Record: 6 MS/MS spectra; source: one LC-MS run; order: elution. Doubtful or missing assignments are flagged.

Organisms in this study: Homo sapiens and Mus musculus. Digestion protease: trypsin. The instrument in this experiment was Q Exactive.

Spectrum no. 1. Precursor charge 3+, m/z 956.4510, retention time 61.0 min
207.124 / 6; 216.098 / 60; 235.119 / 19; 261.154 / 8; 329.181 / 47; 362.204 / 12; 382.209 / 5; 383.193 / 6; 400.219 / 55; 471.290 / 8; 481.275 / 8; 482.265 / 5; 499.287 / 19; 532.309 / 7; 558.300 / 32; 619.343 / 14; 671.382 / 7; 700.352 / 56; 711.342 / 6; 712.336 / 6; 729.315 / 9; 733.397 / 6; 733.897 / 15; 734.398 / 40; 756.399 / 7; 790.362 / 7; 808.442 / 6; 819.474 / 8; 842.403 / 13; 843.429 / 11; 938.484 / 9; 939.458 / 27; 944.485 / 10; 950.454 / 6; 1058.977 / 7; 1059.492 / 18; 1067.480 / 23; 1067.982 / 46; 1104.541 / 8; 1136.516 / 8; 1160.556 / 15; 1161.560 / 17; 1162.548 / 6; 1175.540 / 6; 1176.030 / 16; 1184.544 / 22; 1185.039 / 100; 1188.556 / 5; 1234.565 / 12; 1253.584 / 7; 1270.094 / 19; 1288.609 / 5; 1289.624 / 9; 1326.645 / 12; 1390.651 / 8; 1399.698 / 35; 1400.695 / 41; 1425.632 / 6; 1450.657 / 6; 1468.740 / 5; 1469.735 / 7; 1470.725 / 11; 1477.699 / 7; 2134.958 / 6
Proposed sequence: SQLAVPHPETQ[Deamidated]DSSTQTDTSHSGITNK
ID confidence: leaning
Next best: SQLAVPHPETQDSSTQ[Deamidated]TDTSHSGITNK, doubtful
Positional isomers that this scan does not fully resolve.
Interpreted peaks (top candidate):
261.154: y2+
362.204: y3+
532.309: y5+
619.343: y6+
756.399: y7+
843.429: y8+
944.485: y9+
1059.492: y10+
1160.556: y11+
1288.609: y12+
2134.958: y20+
1067.982: y20++
1136.516: y21++
1185.039: y22++
1234.565: y23++
1270.094: y24++
1326.645: y25++
1390.651: y26++
216.098: b2+
329.181: b3+
400.219: b4+
499.287: b5+
733.397: b7+
790.362: b15++
1253.584: b24++
1058.977: y20-H2O++
1176.030: y22-H2O++
382.209: b4-H2O+
383.193: b4-NH3+
481.275: b5-H2O+
482.265: b5-NH3+
471.290: a5+
950.454: parent-H2O+++
207.124: internal PH-CO
235.119: internal PH
1161.560: y11+ isotope

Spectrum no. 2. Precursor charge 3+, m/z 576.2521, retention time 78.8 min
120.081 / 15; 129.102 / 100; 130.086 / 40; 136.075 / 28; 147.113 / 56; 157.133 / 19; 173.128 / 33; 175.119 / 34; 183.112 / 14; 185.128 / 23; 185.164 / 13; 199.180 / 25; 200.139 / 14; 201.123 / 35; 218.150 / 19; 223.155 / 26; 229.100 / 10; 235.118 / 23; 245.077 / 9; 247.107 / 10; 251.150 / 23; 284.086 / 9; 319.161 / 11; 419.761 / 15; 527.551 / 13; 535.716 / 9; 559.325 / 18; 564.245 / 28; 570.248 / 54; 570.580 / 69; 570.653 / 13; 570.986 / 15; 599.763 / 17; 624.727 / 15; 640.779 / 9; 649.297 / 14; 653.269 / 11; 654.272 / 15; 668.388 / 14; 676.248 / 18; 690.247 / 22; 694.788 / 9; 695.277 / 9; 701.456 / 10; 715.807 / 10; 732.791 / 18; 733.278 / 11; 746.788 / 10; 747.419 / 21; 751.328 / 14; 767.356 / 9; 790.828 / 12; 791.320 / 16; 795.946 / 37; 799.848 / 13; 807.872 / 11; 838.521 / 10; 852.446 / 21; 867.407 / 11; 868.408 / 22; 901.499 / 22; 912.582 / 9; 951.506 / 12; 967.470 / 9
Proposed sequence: QGDEVSVHYDPMIAK with a calcium ion in place of two protons (+37.947 Da); the site is not settled
ID confidence: tentative
Next best: n/a
Interpreted peaks:
147.113: y1+
218.150: y2+
559.325: y5+
599.763: y10++
649.297: y11++
799.848: y14++
790.828: b14++
129.102: y1-H2O+
130.086: y1-NH3+
200.139: y2-H2O+
201.123: y2-NH3+
695.277: y6-NH3+
640.779: y11-NH3++
791.320: y14-NH3++
284.086: b3-NH3+
624.727: b11-NH3++
690.247: b12-NH3++
746.788: b13-NH3++
570.248: parent-H2O+++
570.580: parent-NH3+++
136.075: immonium Y

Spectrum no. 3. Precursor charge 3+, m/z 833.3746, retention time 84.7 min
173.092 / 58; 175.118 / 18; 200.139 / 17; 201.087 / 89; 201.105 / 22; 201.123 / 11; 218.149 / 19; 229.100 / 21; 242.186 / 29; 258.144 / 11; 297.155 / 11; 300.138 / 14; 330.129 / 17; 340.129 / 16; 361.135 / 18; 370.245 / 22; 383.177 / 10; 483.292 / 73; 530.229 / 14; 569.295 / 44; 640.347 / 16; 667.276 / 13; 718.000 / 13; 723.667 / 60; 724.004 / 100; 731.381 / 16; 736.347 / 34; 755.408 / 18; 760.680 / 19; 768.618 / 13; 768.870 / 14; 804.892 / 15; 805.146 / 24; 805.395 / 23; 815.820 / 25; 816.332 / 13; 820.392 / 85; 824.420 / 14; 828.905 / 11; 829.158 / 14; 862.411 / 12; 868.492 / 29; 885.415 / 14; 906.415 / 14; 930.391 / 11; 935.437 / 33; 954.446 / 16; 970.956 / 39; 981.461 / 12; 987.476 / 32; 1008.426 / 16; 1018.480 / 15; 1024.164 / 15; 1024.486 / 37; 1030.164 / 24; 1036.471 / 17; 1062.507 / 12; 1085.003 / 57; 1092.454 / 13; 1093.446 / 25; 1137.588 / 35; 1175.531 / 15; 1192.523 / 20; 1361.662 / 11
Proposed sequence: AEEPMATEPAPAGAPGDLGSQPPAAK plus a calcium ion in place of two protons (+37.947 Da), site not determined
ID confidence: tentative
Next best: n/a
Interpreted peaks:
218.149: y2+
483.292: y5+
755.408: y8+
868.492: y9+
1175.531: y12+
736.347: y16++
820.392: y18++
935.437: y20++
970.956: y21++
1036.471: y22++
1085.003: y23++
723.667: y23+++
201.087: b2+
330.129: b3+
200.139: y2-H2O+
201.123: y2-NH3+
173.092: a2+
258.144: internal LGS
297.155: internal APAG
300.138: internal PMA
530.229: internal PMATE
724.004: y23+++ isotope

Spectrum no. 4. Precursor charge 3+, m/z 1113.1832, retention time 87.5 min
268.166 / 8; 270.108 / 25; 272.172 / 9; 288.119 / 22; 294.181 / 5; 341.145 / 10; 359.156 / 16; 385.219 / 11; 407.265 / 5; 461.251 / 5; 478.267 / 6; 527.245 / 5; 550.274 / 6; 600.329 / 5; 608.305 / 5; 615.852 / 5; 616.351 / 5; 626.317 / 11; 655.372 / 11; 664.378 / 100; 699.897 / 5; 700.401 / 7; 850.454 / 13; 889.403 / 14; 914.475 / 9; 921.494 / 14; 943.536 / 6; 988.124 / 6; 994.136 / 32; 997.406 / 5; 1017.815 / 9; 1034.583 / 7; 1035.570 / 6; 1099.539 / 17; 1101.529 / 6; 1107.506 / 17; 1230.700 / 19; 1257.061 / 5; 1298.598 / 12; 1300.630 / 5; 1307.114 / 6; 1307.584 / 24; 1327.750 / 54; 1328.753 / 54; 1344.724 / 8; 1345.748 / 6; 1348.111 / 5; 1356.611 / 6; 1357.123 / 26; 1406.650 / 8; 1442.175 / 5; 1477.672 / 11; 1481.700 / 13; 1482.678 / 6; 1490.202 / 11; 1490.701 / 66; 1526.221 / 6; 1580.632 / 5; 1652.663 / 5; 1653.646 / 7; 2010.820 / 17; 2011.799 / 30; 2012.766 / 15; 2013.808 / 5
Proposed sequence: GTEAPAVVTEEEDDDEETAPPVIAPRPDHTK and a sodium ion in place of a proton (+21.982 Da), position not fixed by the fragments
ID confidence: tentative
Next best: n/a
Interpreted peaks:
385.219: y3+
850.454: y7+
921.494: y8+
461.251: y8++
1034.583: y9+
1230.700: y11+
615.852: y11++
1327.750: y12+
664.378: y12++
699.897: y13++
1356.611: y24++
1490.202: y27++
288.119: b3+
359.156: b4+
527.245: b6+
626.317: b7+
1580.632: b15+
2010.820: b19+
655.372: y12-H2O++
1348.111: y24-NH3++
1481.700: y27-NH3++
270.108: b3-H2O+
341.145: b4-H2O+
608.305: b7-H2O+
1107.506: parent-NH3+++
268.166: internal PAV
294.181: internal PPV
407.265: internal PPVI
616.351: y11++ isotope
700.401: y13++ isotope
1328.753: y12+ isotope

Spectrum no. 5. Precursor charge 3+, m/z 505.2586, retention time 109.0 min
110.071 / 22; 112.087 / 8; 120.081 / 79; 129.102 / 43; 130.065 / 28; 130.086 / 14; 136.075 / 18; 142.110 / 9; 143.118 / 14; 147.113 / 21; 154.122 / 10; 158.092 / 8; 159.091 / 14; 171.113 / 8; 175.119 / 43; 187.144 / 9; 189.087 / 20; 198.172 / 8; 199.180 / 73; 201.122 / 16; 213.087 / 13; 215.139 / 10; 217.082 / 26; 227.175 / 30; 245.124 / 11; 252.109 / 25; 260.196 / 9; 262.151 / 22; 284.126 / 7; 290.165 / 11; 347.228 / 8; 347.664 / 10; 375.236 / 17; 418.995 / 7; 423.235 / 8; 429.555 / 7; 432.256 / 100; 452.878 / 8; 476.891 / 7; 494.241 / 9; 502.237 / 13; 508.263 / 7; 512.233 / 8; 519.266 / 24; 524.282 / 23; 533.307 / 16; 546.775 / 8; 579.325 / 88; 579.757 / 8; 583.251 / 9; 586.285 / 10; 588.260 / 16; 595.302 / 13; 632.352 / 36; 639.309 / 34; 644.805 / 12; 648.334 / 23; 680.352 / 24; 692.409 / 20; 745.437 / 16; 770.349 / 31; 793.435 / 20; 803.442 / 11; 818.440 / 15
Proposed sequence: LIIGDKEIFGISR and an iron(III) ion in place of three protons (+52.911 Da), position not fixed by the fragments
ID confidence: fairly confident
Next best: n/a
Interpreted peaks:
175.119: y1+
262.151: y2+
375.236: y3+
432.256: y4+
579.325: y5+
290.165: y5++
692.409: y6+
227.175: b2+
158.092: y1-NH3+
245.124: y2-NH3+
803.442: y7-H2O+
199.180: a2+
112.087: immonium R-NH3
120.081: immonium F

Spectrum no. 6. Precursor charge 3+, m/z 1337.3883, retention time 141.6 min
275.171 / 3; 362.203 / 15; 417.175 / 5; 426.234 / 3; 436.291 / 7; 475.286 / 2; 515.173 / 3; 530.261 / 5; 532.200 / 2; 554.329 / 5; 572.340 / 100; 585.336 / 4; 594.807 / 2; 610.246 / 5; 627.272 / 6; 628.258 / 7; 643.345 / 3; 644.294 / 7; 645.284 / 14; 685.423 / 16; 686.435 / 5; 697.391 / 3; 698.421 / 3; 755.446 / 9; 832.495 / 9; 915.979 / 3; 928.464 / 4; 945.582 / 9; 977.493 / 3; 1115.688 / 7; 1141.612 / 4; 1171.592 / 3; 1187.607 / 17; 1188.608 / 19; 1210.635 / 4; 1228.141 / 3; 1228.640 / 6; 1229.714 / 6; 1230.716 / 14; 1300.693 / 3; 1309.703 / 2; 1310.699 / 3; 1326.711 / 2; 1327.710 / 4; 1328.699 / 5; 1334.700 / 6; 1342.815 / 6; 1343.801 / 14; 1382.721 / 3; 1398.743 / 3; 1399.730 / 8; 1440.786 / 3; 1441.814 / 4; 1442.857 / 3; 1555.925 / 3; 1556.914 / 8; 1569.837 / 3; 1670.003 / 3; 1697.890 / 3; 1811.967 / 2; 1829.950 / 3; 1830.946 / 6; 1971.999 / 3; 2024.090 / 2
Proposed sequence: NGSSAN[Deamidated]IPPLKFTAPSMASVLEQLNVINGILFIPLSQK
ID confidence: leaning
Next best: N[Deamidated]GSSANIPPLKFTAPSMASVLEQLNVINGILFIPLSQK, doubtful
Positional isomers that this scan does not fully resolve.
Interpreted peaks (top candidate):
275.171: y2+
362.203: y3+
475.286: y4+
572.340: y5+
685.423: y6+
832.495: y7+
945.582: y8+
1115.688: y10+
1229.714: y11+
1342.815: y12+
1555.925: y14+
417.175: b5+
532.200: b6+
645.284: b7+
1328.699: b13+
1399.730: b14+
1971.999: b20+
1171.592: b23++
1228.141: b24++
1334.700: b26++
554.329: y5-H2O+
515.173: b6-NH3+
627.272: b7-H2O+
628.258: b7-NH3+
1310.699: b13-H2O+
1382.721: b14-NH3+
928.464: b19-NH3++
977.493: b20-H2O++
1300.693: a13+
426.234: internal PLSQ
436.291: internal PPLK
1228.640: b24++ isotope